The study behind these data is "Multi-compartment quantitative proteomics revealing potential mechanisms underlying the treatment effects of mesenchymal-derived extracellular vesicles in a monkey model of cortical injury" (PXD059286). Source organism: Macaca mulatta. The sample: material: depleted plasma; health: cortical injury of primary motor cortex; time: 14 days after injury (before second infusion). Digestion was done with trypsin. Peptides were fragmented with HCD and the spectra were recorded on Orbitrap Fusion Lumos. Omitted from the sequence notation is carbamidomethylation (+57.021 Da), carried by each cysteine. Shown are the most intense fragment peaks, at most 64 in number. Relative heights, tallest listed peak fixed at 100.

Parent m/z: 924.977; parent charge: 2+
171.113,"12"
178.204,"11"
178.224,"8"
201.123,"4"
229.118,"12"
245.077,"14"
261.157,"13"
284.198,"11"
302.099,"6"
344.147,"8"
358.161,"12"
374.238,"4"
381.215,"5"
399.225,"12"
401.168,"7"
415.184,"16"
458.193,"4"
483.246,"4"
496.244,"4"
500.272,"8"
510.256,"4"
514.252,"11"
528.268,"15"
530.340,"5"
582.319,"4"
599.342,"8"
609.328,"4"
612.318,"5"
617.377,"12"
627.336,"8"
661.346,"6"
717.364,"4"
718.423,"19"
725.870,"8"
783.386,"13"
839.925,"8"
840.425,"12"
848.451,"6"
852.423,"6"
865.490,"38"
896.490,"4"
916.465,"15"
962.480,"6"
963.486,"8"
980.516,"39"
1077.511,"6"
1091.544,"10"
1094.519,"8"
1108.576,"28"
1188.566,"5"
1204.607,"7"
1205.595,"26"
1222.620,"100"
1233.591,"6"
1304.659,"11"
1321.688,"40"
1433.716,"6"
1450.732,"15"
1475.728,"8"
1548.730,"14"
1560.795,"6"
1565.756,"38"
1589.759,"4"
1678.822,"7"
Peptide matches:
* GLIDEVNQDFTSRINK (confident, 99%)
PTMs: none
Theoretical neutral mass: 1847.9377 Da
Bond coverage: 13 of 15
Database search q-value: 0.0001
Observed mass: 1847.939 Da
Residues whose order the peaks leave open: G1-L2, N15-K16
Ions assigned: {"171.113": "b2", "201.123": "internal-ID-CO", "229.118": "internal-ID", "245.077": "internal-DE", "261.157": "y2", "284.198": "b3", "344.147": "internal-DEV", "358.161": "internal-IDE", "374.238": "y3", "381.215": "b4-H2O", "399.225": "b4", "458.193": "internal-DEVN", "500.272": "a5", "510.256": "b5-H2O", "528.268": "b5", "530.340": "y4", "599.342": "a6", "609.328": "b6-H2O", "617.377": "y5", "627.336": "b6", "661.346": "y11 2+", "717.364": "y12-NH3 2+", "718.423": "y6", "725.870": "y12 2+", "783.386": "y13 2+", "839.925": "y14 2+", "840.425": "y14 2+ iso1", "865.490": "y7", "916.465": "parent-NH3 2+", "963.486": "y8-NH3", "980.516": "y8", "1091.544": "y9-NH3", "1108.576": "y9", "1204.607": "y10-H2O", "1205.595": "y10-NH3", "1222.620": "y10", "1304.659": "y11-NH3", "1321.688": "y11", "1433.716": "y12-NH3", "1450.732": "y12", "1475.728": "b13", "1548.730": "y13-NH3", "1565.756": "y13"}